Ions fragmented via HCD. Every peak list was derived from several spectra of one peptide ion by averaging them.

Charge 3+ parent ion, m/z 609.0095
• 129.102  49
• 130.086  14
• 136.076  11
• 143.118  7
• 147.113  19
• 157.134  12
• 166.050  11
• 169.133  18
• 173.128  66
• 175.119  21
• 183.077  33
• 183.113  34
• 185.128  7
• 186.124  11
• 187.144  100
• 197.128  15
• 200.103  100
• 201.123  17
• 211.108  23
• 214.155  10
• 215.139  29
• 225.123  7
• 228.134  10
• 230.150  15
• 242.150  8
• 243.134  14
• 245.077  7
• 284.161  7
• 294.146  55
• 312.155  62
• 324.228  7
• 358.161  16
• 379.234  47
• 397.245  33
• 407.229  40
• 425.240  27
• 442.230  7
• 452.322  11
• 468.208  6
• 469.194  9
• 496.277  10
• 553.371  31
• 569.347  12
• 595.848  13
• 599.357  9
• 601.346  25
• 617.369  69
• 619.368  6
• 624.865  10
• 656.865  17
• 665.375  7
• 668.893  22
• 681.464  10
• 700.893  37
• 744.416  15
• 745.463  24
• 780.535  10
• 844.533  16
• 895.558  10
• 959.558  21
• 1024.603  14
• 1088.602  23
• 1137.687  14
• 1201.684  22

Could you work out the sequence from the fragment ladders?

The precursor is at m/z 609.0095, its charge is 3+, and its neutral mass is 1824.007 Da.

y-ion ladder, read starting at the C-terminus, from H2O plus a proton (19.018):
y1 147.113: +128.095 = K
y2 294.146: +147.033 = M(+15.99)
y3 407.229: +113.083 = L/I
y5 617.369: +210.140 = perhaps L/I + P (order unknown)
y6 745.463: +128.094 = K
y7 844.533: +99.070 = V
y8 959.558: +115.025 = D
y9 1088.602: +129.044 = E
y10 1201.684: +113.082 = L/I
Delta mass, final y ion to intact peptide (MH+): 623.33 = an unread stretch

b series, reading in from the N-terminus, initial value a proton (1.007):
b? 211.108: +210.101 = an unread stretch
b? 312.155: +101.047 = T
b? 425.240: +113.085 = L/I
b? 496.277: +71.037 = A

Across the two ladders, b 496.277 to the complement of y 1201.684: 128.06 = Q

These singly charged ions give only part of the sequence: [210.101]TLAQLEDVK[210.140]LM[Oxidation]K. L is written for L/I.

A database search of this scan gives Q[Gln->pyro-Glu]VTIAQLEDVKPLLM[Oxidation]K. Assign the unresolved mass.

The gap of 210.101 is Q[Gln->pyro-Glu]V, calculated 210.100.
The gap of 210.140 is PL, calculated 210.137.
Peptide mass: 1824.007 Da (calculated).

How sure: almost certain
What each peak is:
- y1-H2O, 129.102
- y1-NH3, 130.086
- y1, 147.113
- a2, 183.113
- b2, 211.108
- y2-CH4SO, 230.150
- a3, 284.161
- y2, 294.146
- b3, 312.155
- int(PLL), 324.228
- int(LED), 358.161
- a4, 397.245
- y3, 407.229
- b4, 425.240
- int(AQLE), 442.230
- int(KPLL), 452.322
- b5, 496.277
- y5-CH4SO, 553.371
- y10-CH4SO(2+), 569.347
- y10(2+), 601.346
- y5, 617.369
- y11-NH3(2+), 656.865
- y11(2+), 665.375
- y12-CH4SO(2+), 668.893
- y6-CH4SO, 681.464
- y12(2+), 700.893
- y6, 745.463
- y7-CH4SO, 780.535
- y7, 844.533
- y8-CH4SO, 895.558
- y8, 959.558
- y9-CH4SO, 1024.603
- y9, 1088.602
- y10-CH4SO, 1137.687
- y10, 1201.684